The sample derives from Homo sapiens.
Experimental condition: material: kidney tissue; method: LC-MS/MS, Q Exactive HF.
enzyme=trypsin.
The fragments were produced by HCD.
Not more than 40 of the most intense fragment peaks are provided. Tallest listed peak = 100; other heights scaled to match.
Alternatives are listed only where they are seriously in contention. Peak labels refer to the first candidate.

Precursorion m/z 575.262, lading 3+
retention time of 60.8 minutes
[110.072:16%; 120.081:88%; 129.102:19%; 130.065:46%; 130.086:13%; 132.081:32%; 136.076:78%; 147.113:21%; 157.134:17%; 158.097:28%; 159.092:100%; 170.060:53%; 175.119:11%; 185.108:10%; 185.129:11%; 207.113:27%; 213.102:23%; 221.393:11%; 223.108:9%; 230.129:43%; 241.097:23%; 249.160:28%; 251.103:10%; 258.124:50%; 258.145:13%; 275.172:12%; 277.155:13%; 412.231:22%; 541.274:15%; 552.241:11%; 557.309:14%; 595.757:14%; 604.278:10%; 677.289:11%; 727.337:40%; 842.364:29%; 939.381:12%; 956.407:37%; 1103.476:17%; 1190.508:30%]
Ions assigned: 110.072 immonium H, 120.081 immonium F, 129.102 y1-H2O, 130.086 y1-NH3, 136.076 immonium Y, 147.113 y1, 157.134 internal AL-CO, 159.092 immonium W, 185.129 internal AL, 223.108 internal YS-CO, 230.129 a2, 249.160 internal LY-CO, 251.103 internal YS, 258.124 b2, 258.145 y2-NH3, 275.172 y2, 277.155 internal LY, 412.231 y3, 541.274 y4, 552.241 y9++, 595.757 y10++, 677.289 y11++, 727.337 y6, 842.364 y7, 939.381 y8-NH3, 956.407 y8, 1103.476 y9, 1190.508 y10
Putative IDs: {"WALYSFNDGEEHQK": 0.99}
PTMs: none
Elemental formula: C78H106N20O25
Explained intensity: 73%
Backbone bonds with an ion: 11 of 13
Protein: Leucine-rich repeat serine/threonine-protein kinase 2 (LRRK2, Q5S007)
Position in protein: 1811-1824
Observed mass: 1722.764 Da
Stretches of unproven order: W1-A2, G9-E10